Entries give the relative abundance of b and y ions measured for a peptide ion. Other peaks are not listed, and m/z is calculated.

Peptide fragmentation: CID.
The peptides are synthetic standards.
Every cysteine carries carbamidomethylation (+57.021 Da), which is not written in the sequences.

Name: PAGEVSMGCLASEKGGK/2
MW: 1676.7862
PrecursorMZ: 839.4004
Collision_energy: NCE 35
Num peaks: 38
261.156 109 y3
355.161 287 b4
389.251 166 y4
395.227 2 y8²⁺
454.230 216 b5
475.242 16 y9²⁺
503.753 12 y10²⁺
518.293 75 y5
541.262 111 b6
569.273 20 y11²⁺
605.325 332 y6
612.789 62 y12²⁺
662.323 105 y13²⁺
672.302 100 b7
676.362 248 y7
709.326 13 b14²⁺
726.845 98 y14²⁺
729.324 64 b8
737.837 50 b15²⁺
755.355 490 y15²⁺
766.348 46 b16²⁺
789.446 173 y8
790.874 300 y16²⁺
889.354 41 b9
949.477 155 y9
1002.438 109 b10
1006.499 878 y10
1073.475 161 b11
1137.539 449 y11
1160.507 34 b12
1224.571 999 y12
1289.550 114 b13
1323.640 349 y13
1417.645 151 b14
1452.682 18 y14
1474.667 41 b15
1509.704 42 y15
1580.741 9 y16

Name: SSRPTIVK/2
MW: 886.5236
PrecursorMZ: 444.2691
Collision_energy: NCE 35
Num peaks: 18
147.113 230 y1
175.071 114 b2
246.181 162 y2
265.140 36 b5²⁺
279.186 152 y5²⁺
321.682 16 b6²⁺
331.172 120 b3
357.237 148 y6²⁺
359.265 87 y3
371.216 113 b7²⁺
428.225 138 b4
460.313 14 y4
529.273 93 b5
557.366 85 y5
642.357 608 b6
713.467 169 y6
741.425 999 b7
800.499 3 y7

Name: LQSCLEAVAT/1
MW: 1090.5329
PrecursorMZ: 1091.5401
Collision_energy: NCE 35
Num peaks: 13
329.182 2 b3
361.208 5 y4
489.213 6 b4
490.251 27 y5
602.297 23 b5
603.335 17 y6
731.339 169 b6
763.365 13 y7
802.376 185 b7
850.398 136 y8
901.445 999 b8
972.482 747 b9
978.456 3 y9

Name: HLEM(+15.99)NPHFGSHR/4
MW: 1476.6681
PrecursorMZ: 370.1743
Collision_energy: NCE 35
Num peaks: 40
126.079 1 b2²⁺
133.741 1 y3³⁺
156.593 51 y2²⁺
175.119 80 y1
190.600 4 b3²⁺
200.109 18 y3²⁺
228.619 12 y4²⁺
247.458 12 y6³⁺
251.150 218 b2
264.118 70 b4²⁺
279.809 999 y7³⁺
292.466 18 b7³⁺
302.154 117 y5²⁺
312.178 136 y2
321.139 55 b5²⁺
341.489 23 b8³⁺
360.496 5 b9³⁺
369.666 1 b6²⁺
380.193 90 b3
389.506 11 b10³⁺
399.210 46 y3
409.849 19 y10³⁺
419.209 450 y7²⁺
435.193 52 b11³⁺
438.195 36 b7²⁺
447.544 170 y11³⁺
456.231 135 y4
476.231 134 y8²⁺
511.729 25 b8²⁺
527.228 109 b4
540.240 92 b9²⁺
549.749 101 y9²⁺
583.756 18 b10²⁺
603.300 127 y5
614.270 45 y10²⁺
641.271 75 b5
652.285 1 b11²⁺
738.324 3 b6
740.359 9 y6
837.411 2 y7

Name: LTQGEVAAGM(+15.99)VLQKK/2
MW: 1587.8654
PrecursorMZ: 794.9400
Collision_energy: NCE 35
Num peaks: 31
275.208 57 y2
343.198 49 b3
400.219 44 b4
403.266 96 y3
410.241 28 y7²⁺
445.760 25 y8²⁺
481.279 58 y9²⁺
516.350 185 y4
529.262 111 b5
595.334 51 y11²⁺
615.419 158 y5
623.845 223 y12²⁺
628.330 163 b6
687.874 492 y13²⁺
699.367 163 b7
721.887 183 b14²⁺
738.398 356 y14²⁺
770.404 192 b8
819.476 587 y7
827.426 90 b9
890.513 632 y8
961.550 999 y9
974.461 55 b10
1060.618 511 y10
1073.530 97 b11
1186.614 126 b12
1189.661 90 y11
1246.682 252 y12
1314.672 118 b13
1374.741 35 y13
1442.767 47 b14

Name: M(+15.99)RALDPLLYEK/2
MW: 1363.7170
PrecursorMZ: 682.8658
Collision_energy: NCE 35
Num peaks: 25
276.155 91 y2
302.150 6 b5²⁺
304.144 42 b2
333.197 5 y5²⁺
375.181 16 b3
407.218 161 b7²⁺
439.219 75 y3
439.237 75 y7²⁺
488.265 59 b4
531.297 128 y9²⁺
545.292 21 b9²⁺
552.303 221 y4
603.292 572 b5
609.813 42 b10²⁺
665.387 999 y5
700.345 9 b6
762.440 639 y6
813.429 69 b7
877.467 17 y7
926.513 173 b8
990.551 5 y8
1061.588 40 y9
1089.576 72 b9
1217.689 10 y10
1218.619 47 b10